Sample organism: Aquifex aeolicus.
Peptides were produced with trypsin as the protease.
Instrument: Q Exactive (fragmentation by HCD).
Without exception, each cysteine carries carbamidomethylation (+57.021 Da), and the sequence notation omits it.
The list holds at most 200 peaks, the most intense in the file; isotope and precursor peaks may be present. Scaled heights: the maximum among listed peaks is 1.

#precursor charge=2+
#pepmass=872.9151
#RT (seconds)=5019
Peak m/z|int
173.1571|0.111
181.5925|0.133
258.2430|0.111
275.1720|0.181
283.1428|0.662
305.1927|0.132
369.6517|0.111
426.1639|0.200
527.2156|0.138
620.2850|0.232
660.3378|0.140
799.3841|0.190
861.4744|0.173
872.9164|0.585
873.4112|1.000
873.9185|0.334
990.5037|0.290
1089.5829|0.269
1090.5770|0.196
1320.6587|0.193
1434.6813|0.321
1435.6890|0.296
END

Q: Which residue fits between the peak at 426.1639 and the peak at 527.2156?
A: Gap 101.0517: threonine (T), residue mass 101.0477.

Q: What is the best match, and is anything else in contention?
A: FYDTEVEKLSEEQK (99%)

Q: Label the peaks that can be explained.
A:
873.4112,prec(2+) M+1
283.1428,a2
872.9164,prec(2+)
873.9185,prec(2+) M+2
1434.6813,y12
1435.6890,y12 M+1
990.5037,y8
1089.5829,y9
620.2850,y5
426.1639,b3
1090.5770,y9 M+1
799.3841,y13(2+)
275.1720,y2
861.4744,y7
660.3378,y11(2+)
527.2156,b4

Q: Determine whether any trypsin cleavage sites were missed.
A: 1 left uncut: after K8.

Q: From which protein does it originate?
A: Fructose-1,6-bisphosphate aldolase/phosphatase (fbp, O67659), residues 361 to 374.

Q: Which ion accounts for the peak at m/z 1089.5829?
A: The identity of the m/z 1089.5829 peak is y9: the last 9 residues (VEKLSEEQK), charge 1+.